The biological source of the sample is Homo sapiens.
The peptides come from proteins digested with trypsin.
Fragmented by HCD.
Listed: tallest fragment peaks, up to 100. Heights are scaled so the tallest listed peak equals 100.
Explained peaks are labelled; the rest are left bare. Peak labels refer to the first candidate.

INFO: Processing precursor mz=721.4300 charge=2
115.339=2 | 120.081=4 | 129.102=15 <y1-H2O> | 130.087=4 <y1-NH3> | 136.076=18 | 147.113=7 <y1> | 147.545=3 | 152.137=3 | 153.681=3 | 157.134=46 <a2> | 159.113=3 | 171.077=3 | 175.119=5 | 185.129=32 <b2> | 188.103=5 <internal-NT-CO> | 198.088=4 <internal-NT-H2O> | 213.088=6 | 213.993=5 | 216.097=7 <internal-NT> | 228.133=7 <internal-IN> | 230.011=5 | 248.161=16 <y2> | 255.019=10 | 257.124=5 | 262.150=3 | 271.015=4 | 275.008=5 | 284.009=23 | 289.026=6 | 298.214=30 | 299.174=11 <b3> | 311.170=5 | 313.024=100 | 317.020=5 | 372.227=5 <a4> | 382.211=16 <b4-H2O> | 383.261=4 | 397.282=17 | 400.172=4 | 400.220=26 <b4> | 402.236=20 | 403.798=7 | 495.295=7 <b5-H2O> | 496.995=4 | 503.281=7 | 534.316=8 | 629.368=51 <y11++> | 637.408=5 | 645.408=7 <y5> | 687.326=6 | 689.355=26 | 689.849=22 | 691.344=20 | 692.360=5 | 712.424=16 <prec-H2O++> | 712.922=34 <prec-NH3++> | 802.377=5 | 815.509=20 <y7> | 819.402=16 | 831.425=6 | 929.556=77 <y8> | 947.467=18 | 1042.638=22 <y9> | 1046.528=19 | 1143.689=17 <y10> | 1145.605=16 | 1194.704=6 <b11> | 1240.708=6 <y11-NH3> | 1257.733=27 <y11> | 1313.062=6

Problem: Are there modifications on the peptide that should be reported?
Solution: No, there is none to report.

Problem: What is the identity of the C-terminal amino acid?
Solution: Lysine (K)

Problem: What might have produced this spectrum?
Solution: AINTLNGLRLQTK (0.99)

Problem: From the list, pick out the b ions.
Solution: b2, b3, b4 and b11.

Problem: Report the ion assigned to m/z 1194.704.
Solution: That peak, m/z 1194.704, is b11: the first 11 residues (AINTLNGLRLQ), charge 1+.